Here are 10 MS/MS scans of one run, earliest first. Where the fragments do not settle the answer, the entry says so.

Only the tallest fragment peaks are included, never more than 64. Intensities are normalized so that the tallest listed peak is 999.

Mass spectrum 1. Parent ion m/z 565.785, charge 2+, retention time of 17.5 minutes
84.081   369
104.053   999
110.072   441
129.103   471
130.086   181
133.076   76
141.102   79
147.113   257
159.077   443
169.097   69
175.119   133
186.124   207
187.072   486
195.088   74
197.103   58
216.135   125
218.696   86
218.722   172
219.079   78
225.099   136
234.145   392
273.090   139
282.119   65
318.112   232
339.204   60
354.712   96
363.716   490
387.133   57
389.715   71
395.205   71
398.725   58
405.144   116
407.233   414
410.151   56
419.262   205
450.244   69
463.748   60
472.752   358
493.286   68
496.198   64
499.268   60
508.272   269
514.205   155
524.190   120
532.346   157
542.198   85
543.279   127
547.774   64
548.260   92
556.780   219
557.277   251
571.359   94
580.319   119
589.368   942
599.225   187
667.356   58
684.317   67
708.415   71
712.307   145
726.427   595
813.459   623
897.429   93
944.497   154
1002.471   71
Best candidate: DAMSHGLK(+57.02)SK
Probability correct: 90%
Peak annotations:
84.081,immonium K-17
104.053,immonium M
110.072,immonium H
129.103,y1-18
130.086,y1-17
147.113,y1
159.077,a2
187.072,b2
195.088,internal HG
197.103,internal SH-28
216.135,y2-18
219.079,internal MS
225.099,internal SH
234.145,y2
282.119,internal SHG
318.112,b3
354.712,y6-18^2
363.716,y6^2
387.133,b4-18
395.205,internal SHGL
405.144,b4
407.233,y7^2
419.262,y3
463.748,y8-18^2
472.752,y8^2
493.286,internal HGLK(+57.02)
499.268,y9-18^2
508.272,y9^2
514.205,a5
524.190,b5-18
532.346,y4
542.198,b5
556.780,p-18^2
557.277,p-17^2
571.359,y5-18
589.368,y5
599.225,b6
684.317,a7
708.415,y6-18
712.307,b7
726.427,y6
813.459,y7
897.429,b8
944.497,y8

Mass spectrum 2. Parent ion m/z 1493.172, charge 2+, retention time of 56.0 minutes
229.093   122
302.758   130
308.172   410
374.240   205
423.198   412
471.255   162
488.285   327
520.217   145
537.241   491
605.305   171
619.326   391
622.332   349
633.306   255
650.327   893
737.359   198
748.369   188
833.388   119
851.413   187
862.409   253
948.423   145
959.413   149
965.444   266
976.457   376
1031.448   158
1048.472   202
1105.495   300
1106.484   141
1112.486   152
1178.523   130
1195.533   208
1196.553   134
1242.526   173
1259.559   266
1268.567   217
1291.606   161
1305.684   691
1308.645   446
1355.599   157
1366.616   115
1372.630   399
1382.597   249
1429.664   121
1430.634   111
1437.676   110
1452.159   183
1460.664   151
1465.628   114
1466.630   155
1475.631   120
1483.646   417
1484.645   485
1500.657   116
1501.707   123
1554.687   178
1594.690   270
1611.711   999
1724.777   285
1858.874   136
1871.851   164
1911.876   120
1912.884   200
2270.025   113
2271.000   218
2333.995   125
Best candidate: GHLDNISNNM(+15.99)FIGATNYENNEMNNIK picked at isotope +2
Probability correct: 99%
Peak annotations:
229.093,internal NN
308.172,b3
374.240,y3
423.198,b4
471.255,y4-17
488.285,y4
520.217,b5-17
537.241,b5
619.326,y5
622.332,a6
633.306,b6-17
650.327,b6
737.359,b7
748.369,y6
833.388,b8-18
851.413,b8
862.409,y7
948.423,b9-17
959.413,y8-17
965.444,b9
976.457,y8
1105.495,y9
1112.486,b10
1242.526,b11-17
1259.559,b11
1268.567,y10
1355.599,b12-17
1372.630,b12
1382.597,y11
1429.664,b13
1465.628,y12-18
1466.630,y12-17
1483.646,y12
1484.645,y12 isotope
1554.687,y13
1594.690,y14-17
1611.711,y14
1724.777,y15
1871.851,y16
2270.025,y20-64
2333.995,y20

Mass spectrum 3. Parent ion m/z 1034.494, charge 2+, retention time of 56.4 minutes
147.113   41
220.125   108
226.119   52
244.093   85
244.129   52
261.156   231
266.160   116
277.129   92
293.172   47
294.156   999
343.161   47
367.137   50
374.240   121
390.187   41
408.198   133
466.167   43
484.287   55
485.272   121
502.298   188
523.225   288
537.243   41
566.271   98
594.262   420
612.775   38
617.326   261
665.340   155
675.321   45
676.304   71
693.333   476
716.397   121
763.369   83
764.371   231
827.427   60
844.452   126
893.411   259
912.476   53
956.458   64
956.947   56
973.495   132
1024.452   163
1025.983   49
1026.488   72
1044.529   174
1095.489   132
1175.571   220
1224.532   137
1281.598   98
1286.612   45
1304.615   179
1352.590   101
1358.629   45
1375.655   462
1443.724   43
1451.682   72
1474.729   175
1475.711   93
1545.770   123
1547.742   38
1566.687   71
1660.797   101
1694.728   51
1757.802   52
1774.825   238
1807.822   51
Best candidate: (+27.99)-KHNDAVAEMAEQVDQLNK
Probability correct: 90%
Peak annotations:
147.113,y1
244.093,internal DQ
244.129,y2-17
261.156,y2
266.160,a2
277.129,b2-17
294.156,b2
343.161,internal QVD
367.137,internal HND
374.240,y3
390.187,b3-18
408.198,b3
484.287,y4-18
485.272,y4-17
502.298,y4
523.225,b4
566.271,a5
594.262,b5
612.775,b11^2
617.326,y5
665.340,a6
675.321,b6-18
676.304,b6-17
693.333,b6
716.397,y6
764.371,b7
827.427,y7-17
844.452,y7
893.411,b8
973.495,y8
1024.452,b9
1025.983,p-17^2
1026.488,p-17^2 isotope
1044.529,y9
1095.489,b10
1175.571,y10
1224.532,b11
1286.612,y11-18
1304.615,y11
1352.590,b12
1358.629,y12-17
1375.655,y12
1474.729,y13
1545.770,y14
1566.687,b14
1660.797,y15
1757.802,y16-17
1774.825,y16
1807.822,b16

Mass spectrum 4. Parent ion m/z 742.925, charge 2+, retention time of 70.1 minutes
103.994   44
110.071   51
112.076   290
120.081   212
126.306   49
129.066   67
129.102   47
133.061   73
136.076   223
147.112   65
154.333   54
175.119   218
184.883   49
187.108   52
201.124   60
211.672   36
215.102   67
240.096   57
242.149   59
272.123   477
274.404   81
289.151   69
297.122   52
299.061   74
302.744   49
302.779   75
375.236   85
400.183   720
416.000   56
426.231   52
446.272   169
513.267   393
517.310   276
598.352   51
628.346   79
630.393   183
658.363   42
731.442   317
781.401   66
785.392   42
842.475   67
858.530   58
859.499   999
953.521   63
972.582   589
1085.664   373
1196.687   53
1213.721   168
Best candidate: DK(+27.99)QLIQTLAASIR
Probability correct: 75%
Lower-ranked matches: (+27.99)-DKQLIQTLAASIR [15%]
The doubt is over which residue is modified.
Peak annotations, taking the likeliest candidate:
175.119,y1
201.124,internal SI
242.149,internal QL
272.123,b2
375.236,y3
400.183,b3
446.272,y4
513.267,b4
517.310,y5
630.393,y6
731.442,y7
842.475,y8-17
859.499,y8
972.582,y9
1085.664,y10
1213.721,y11

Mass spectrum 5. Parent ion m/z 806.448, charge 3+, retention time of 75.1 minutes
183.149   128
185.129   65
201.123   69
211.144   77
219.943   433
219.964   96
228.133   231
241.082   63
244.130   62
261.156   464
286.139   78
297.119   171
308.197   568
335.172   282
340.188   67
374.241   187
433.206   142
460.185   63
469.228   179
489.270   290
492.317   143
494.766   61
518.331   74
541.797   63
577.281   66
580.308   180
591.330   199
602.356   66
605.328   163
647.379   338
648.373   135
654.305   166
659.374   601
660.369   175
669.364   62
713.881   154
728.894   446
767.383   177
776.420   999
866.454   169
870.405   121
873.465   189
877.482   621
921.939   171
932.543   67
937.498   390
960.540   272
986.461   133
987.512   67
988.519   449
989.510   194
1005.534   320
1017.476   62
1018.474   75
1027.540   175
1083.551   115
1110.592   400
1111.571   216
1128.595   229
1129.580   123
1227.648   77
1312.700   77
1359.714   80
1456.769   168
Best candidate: ALPPLPLEEPPGTVQAFGLDINK picked at isotope +1
Probability correct: 99%
Peak annotations:
185.129,b2
244.130,y2-17
261.156,y2
286.139,internal GLD
308.197,internal LPP
340.188,internal PLE
374.241,y3
433.206,internal FGLD
469.228,internal PLEE
489.270,y4
492.317,b5
494.766,y9-17^2
518.331,internal PPLPL
580.308,internal PPGTVQ
602.356,y5
647.379,internal PPLPLE
659.374,y6
728.894,y14^2
877.482,y8
932.543,a9
960.540,b9
987.512,y9-18
988.519,y9-17
1005.534,y9
1312.700,b13
1359.714,y13
1456.769,y14

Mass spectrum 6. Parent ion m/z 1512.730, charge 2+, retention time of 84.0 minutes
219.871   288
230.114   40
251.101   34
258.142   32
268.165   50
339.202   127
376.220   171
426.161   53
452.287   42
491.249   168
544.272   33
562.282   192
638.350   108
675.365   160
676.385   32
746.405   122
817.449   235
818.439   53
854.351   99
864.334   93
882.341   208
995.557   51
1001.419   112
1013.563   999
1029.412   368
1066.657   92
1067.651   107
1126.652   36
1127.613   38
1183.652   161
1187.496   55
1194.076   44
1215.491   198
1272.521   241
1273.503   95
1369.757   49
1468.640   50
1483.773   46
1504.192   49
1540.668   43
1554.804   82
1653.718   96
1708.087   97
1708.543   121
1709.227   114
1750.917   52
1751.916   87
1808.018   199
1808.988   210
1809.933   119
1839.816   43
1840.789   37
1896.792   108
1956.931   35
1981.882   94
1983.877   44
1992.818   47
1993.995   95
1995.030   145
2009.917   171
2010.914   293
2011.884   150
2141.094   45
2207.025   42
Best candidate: DYFMSTHFWGPVANWGIPVAALADTQK picked at isotope +2
Probability correct: 99%
Peak annotations:
230.114,internal TQ
251.101,a2
258.142,y2-17
268.165,internal PVA
339.202,internal PVAA
376.220,y3
426.161,b3
452.287,internal PVAAL
491.249,y4
544.272,y5-18
562.282,y5
675.365,y6
676.385,y13-18^2
746.405,y7
817.449,y8
818.439,y16-18^2
854.351,a7
864.334,b7-18
882.341,b7
995.557,y10-18
1001.419,a8
1013.563,y10
1029.412,b8
1126.652,y11
1183.652,y12
1187.496,a9
1215.491,b9
1272.521,b10
1369.757,y13
1468.640,b12
1483.773,y14
1554.804,y15
1653.718,b14
1750.917,y17
1751.916,y17 isotope
1839.816,b15
1896.792,b16
2009.917,b17
2010.914,b17 isotope
2141.094,y20

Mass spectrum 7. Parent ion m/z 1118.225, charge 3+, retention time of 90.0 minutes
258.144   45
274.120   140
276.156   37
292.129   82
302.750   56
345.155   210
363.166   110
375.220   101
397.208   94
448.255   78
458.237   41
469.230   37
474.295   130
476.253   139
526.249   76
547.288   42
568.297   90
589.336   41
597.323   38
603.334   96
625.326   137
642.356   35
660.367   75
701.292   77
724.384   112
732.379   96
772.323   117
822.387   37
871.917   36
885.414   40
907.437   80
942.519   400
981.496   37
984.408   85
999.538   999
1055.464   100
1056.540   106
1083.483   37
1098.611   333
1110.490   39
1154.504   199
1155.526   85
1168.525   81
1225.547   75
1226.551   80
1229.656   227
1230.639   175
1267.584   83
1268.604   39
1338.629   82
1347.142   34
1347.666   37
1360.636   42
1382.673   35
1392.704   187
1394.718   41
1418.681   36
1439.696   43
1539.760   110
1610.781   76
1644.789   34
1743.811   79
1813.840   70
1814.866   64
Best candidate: GFSAILAGDYDHLPE(+57.02)VAFYMVGPIEEVVEK
Probability correct: 45%
Lower-ranked matches: GFSAILAGDYDH(+57.02)LPEVAFYMVGPIEEVVEK [25%]; none of these [30%]
The doubt is over which residue is modified.
Peak annotations, taking the likeliest candidate:
258.144,y2-18
274.120,b3-18
276.156,y2
292.129,b3
345.155,b4-18
363.166,b4
375.220,y3
397.208,internal LPE(+57.02)
448.255,a5
458.237,b5-18
469.230,internal PIEE
474.295,y4
476.253,b5
568.297,internal PIEEV
589.336,b6
603.334,y5
642.356,b7-18
660.367,b7
732.379,y6
822.387,b15^2
871.917,b16^2
907.437,b17^2
942.519,y8
999.538,y9
1098.611,y10
1110.490,b11
1229.656,y11
1338.629,y23-17^2
1347.142,y23^2
1360.636,b13
1382.673,y24^2
1392.704,y12
1439.696,b14-18
1539.760,y13
1813.840,b17

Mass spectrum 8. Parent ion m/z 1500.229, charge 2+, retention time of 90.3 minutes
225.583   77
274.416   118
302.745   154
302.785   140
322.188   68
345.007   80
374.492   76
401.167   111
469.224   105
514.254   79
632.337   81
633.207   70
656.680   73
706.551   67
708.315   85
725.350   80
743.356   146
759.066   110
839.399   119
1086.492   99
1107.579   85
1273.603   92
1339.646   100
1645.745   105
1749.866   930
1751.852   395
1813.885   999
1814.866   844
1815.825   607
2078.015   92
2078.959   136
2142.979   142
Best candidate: VGDEITQIN(+0.98)DVPALEMTFNEALQM(+15.99)FR picked at isotope +1
Probability correct: 40%
Lower-ranked matches: VGDEITQINDVPALEMTFN(+0.98)EALQM(+15.99)FR picked at isotope +1 [25%]; VGDEITQINDVPALEMTFNEALQM(+15.99)FR picked at isotope +2 [10%]; VGDEITQINDVPALEMTFNEALQ(+0.98)M(+15.99)FR picked at isotope +1 [10%]; none of these [15%]
Deamidation and a 13C precursor both add about 1 Da.
Peak annotations, taking the likeliest candidate:
322.188,y2
401.167,b4
469.224,y3
514.254,b5
725.350,b7-18
743.356,b7
839.399,b8-17
1086.492,b10
1339.646,y11-64
1645.745,y13
1749.866,y15-64
1813.885,y15
2142.979,y18

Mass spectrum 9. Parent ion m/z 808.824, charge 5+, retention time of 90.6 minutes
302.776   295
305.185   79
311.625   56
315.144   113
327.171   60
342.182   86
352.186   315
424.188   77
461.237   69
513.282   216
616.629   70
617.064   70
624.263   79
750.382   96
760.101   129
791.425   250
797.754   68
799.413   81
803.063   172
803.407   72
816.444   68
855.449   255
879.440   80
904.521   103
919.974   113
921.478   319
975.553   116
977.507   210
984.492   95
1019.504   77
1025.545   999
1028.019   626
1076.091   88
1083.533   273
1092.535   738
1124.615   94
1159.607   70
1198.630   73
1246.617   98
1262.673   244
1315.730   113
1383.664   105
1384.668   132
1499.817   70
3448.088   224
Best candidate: ATMLESAPHLTHPLPIMLPVYTWWQVPYYWVGIK picked at isotope +2
Probability correct: 55%
Lower-ranked matches: none of these [45%]
Peak annotations:
342.182,internal PIM
424.188,internal PYY
461.237,internal PVYT
513.282,y8^2
750.382,b14^2
855.449,b16^2
977.507,b18^2
1025.545,y8
1124.615,y9
1198.630,b22-18^2

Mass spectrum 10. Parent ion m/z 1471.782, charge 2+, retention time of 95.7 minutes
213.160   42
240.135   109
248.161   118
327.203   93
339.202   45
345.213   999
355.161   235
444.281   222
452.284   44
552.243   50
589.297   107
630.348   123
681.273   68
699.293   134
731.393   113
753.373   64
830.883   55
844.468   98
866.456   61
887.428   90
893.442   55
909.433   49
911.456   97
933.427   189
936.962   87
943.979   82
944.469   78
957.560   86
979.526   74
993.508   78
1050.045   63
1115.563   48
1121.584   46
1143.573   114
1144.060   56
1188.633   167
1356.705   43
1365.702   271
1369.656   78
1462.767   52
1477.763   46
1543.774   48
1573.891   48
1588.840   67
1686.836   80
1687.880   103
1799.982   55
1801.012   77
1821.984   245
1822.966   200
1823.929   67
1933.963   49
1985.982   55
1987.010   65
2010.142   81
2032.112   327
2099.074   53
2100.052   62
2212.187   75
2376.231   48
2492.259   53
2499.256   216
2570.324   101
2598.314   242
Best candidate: VLPAADGGTEPLPEGLFWLLLTGEVPTK and a sodium ion in place of a proton (+21.982 Da), position not fixed by the fragments
Probability correct: 90%
Peak annotations:
213.160,b2
240.135,internal PAA
248.161,y2
327.203,y3-18
345.213,y3
355.161,internal PAAD
444.281,y4
452.284,b5
630.348,y6
731.393,y7
844.468,y8
893.442,b10-18
911.456,b10
957.560,y9
1121.584,b12
1188.633,y22^2
1356.705,y26-18^2
1365.702,y26^2
1369.656,b14
1462.767,p-18^2
1573.891,y14
1686.836,b17
1821.984,y16
1985.982,b19
2032.112,y18
2099.074,b20
2212.187,b21
2376.231,y22
2499.256,b24
2598.314,b25

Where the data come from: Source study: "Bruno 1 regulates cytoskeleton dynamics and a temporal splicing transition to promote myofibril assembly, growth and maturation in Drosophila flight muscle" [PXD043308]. The material is from Drosophila melanogaster. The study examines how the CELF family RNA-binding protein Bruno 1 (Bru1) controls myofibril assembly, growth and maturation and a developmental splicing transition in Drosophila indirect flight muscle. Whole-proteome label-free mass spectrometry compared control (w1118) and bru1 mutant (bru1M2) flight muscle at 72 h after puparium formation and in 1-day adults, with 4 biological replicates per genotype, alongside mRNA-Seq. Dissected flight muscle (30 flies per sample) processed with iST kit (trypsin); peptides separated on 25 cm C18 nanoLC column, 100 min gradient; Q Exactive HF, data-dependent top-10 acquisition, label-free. Recorded for this sample: material: flight muscle. The peptides result from digestion with trypsin. How were the spectra acquired? On Q Exactive HF, using HCD.